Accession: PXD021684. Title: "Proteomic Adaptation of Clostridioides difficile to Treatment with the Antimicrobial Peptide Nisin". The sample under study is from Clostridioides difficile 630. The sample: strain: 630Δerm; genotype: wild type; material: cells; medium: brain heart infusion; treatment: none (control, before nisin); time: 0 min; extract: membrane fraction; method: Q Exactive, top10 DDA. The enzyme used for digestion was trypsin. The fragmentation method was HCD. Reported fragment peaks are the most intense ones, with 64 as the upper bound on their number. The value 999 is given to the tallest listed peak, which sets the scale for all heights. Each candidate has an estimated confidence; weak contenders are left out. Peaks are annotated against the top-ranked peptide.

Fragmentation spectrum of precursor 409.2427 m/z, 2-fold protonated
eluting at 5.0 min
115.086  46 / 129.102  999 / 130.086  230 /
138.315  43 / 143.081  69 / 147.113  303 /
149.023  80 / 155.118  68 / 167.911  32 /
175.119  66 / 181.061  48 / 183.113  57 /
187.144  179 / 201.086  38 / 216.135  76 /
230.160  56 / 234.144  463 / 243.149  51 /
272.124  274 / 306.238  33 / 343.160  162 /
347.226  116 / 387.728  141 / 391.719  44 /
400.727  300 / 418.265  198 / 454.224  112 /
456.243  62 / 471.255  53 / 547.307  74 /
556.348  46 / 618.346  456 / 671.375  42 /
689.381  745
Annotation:
y1	147.113
y2	234.144
y3	347.226
y4	418.265
y5	547.307
y6	618.346
y7	689.381
b5	471.255
b7	671.375
y1-H2O	129.102
y1-NH3	130.086
y2-H2O	216.135
b2-NH3	183.113
b5-NH3	454.224
parent-NH3++	400.727
int AA-CO	115.086
int AA	143.081
int AE	201.086
int AAE	272.124
int AAEA	343.160
Proposed peptide: KAAEALSK (prob. 99%)
Molecular formula: C35H64N10O12
Calculated mass: 816.4705 Da
Intensity explained: 83%
Cleavages seen: 7 of 7
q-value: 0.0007
Protein match: P-type Ca(2+) transporter (CD630_16370, Q186J2)
Location: 109-116
Organism: Clostridioides difficile
Observed mass: 816.471 Da
Residues whose order the peaks leave open: none